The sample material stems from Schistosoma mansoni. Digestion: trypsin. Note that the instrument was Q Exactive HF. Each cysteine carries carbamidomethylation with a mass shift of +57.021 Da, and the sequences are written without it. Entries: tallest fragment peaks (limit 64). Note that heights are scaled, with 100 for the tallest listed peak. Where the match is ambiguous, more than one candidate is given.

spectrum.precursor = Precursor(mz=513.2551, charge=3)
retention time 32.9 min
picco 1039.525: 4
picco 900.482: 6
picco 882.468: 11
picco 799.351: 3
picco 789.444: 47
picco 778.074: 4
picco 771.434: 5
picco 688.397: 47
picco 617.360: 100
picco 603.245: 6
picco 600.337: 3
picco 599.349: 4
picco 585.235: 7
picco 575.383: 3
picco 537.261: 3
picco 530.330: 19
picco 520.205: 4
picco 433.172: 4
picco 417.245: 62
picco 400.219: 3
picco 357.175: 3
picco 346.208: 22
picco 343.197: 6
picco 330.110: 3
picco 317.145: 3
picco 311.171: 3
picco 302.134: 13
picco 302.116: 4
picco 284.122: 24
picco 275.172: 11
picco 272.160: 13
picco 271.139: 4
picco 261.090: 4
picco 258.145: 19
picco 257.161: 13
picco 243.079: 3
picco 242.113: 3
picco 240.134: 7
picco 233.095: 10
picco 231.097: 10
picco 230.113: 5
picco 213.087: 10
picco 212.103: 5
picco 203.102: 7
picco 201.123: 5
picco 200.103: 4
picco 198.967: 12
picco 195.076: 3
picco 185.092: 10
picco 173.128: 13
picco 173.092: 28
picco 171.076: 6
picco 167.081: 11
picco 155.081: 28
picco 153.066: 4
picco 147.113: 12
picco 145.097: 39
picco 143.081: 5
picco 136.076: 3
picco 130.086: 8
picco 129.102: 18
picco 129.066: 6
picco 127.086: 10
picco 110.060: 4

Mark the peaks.
y1 +K: 147.113
y2 +Q: 275.172
y3 +A: 346.208
y4 +A: 417.245
y5 +L: 530.330
y6 +S: 617.360
y7 +A: 688.397
y8 +T: 789.444
b2 +AT: 173.092
b3 +E: 302.134
b4 +M: 433.172
b5 +S: 520.205
y1-H2O: 129.102
y1-NH3: 130.086
y2-H2O: 257.161
y2-NH3: 258.145
y4-NH3: 400.219
y6-H2O: 599.349
y6-NH3: 600.337
y8-H2O: 771.434
y9-NH3: 900.482
b2-H2O: 155.081
b3-H2O: 284.122
b6-H2O: 603.245
a2: 145.097
AA internal: 143.081
SL-CO internal: 173.128
AQ internal: 200.103
SL internal: 201.123
TE-CO internal: 203.102
TQ-H2O internal: 212.103
TE-H2O internal: 213.087
TQ internal: 230.113
TE internal: 231.097
EM-CO internal: 233.095
EM-H2O internal: 243.079
EM internal: 261.090
AAQ internal: 271.139
ASL internal: 272.160
STQ internal: 317.145
ASLA internal: 343.197

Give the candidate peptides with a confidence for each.
ATEMSTQTASLAAQK (confident)

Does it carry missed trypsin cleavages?
Missed sites: 0.